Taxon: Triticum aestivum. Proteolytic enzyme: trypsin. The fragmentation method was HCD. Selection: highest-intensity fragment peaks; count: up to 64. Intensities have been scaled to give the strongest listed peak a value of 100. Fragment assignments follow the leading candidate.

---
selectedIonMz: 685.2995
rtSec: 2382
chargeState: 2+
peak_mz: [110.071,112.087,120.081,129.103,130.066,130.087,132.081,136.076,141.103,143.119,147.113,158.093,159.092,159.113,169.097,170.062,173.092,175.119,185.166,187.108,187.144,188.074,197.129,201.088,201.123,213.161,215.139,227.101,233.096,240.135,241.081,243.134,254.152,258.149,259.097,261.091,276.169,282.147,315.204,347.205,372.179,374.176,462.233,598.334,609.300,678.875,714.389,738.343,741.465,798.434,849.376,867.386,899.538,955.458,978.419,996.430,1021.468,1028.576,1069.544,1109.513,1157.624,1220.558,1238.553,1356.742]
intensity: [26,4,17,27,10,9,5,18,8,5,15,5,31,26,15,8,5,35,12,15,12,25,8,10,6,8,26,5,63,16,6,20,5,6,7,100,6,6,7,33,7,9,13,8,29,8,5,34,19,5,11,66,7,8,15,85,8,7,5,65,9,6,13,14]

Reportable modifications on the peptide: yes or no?
Negative.

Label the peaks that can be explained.
- 175.12: y1+ +R
- 276.17: y2+ +T
- 347.21: y3+ +A
- 462.23: y4+ +D
- 609.30: y5+ +F
- 738.34: y6+ +E
- 867.39: y7+ +E
- 996.43: y8+ +E
- 1109.51: y9+ +I
- 1238.55: y10+ +E
- 261.09: b2+ +ME
- 374.18: b3+ +I
- 158.09: y1-NH3+
- 849.38: y7-H2O+
- 978.42: y8-H2O+
- 233.10: a2+
- 173.09: internal AT
- 215.14: internal EI-CO
- 243.13: internal EI
- 372.18: internal EIE
- 112.09: imm R-NH3
- 120.08: imm F

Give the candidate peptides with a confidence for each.
1. MEIEEEFDATR: 99%

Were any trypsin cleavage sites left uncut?
No site was missed.

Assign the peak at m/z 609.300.
That's y5+ at m/z 609.300, in other words the last 5 residues (FDATR), charge 1+.

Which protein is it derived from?
Protein transport protein SEC23 (CFC21_052323, A0A9R1G9T0), residues 558 to 568 (other genes whose proteins hold it: 1).

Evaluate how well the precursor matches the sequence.
That is an error of -1.7 ppm, since the calculated m/z is 685.3006.